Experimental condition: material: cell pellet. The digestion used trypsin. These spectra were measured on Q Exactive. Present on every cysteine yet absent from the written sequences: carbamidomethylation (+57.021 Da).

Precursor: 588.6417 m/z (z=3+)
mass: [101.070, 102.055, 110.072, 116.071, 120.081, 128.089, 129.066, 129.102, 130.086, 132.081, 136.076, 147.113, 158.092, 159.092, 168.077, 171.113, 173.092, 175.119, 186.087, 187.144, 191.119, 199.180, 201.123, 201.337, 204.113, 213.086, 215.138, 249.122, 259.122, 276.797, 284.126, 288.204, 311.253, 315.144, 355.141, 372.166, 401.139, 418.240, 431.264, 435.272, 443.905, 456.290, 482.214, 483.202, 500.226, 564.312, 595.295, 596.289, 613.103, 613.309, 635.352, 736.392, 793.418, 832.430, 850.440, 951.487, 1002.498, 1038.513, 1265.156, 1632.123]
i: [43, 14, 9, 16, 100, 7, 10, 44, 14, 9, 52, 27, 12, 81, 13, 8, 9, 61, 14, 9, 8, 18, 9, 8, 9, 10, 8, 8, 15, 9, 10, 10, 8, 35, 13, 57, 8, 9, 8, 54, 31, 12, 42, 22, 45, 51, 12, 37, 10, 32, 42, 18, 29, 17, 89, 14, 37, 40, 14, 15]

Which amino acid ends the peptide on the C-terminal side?
The residue is arginine (R).

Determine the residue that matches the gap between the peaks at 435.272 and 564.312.
Observed 129.040, residue mass 129.043, matched to glutamate (E).

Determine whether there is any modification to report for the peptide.
No, nothing to report.

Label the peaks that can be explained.
175.12 (y1); 288.20 (y2); 435.27 (y3); 564.31 (y4); 635.35 (y5); 736.39 (y6); 793.42 (y7); 850.44 (y8); 951.49 (y9); 1038.51 (y10); 186.09 (b2); 372.17 (b3); 500.23 (b4); 613.31 (b5); 418.24 (y3-NH3); 832.43 (y8-H2O); 168.08 (b2-H2O); 355.14 (b3-NH3); 482.21 (b4-H2O); 483.20 (b4-NH3); 595.30 (b5-H2O); 596.29 (b5-NH3); 101.07 (a1); 158.09 (a2); 173.09 (int(TA)); 201.12 (int(IS)); 315.14 (int(WQ)); 102.06 (immonium E); 120.08 (immonium F); 159.09 (immonium W)

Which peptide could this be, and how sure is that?
QGWQIISTGGTAEFLR
Probability: 0.99
Could also be: n/a

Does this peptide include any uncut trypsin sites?
None.